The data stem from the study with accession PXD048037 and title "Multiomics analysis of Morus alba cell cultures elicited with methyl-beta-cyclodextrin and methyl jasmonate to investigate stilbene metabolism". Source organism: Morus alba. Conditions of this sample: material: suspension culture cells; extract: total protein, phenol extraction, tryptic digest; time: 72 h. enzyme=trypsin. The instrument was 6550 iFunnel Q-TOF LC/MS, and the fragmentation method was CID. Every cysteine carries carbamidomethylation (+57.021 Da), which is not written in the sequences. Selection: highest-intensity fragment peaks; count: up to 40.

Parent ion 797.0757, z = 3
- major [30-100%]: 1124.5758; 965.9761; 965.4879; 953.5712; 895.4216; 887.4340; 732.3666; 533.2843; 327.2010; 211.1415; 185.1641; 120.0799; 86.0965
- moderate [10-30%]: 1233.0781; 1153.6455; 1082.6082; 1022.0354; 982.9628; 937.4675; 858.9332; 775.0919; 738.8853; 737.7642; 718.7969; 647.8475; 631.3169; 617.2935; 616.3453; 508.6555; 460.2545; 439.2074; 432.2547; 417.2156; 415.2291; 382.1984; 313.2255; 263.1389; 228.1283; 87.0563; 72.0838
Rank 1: no confident match
Measured neutral mass: 2388.205 Da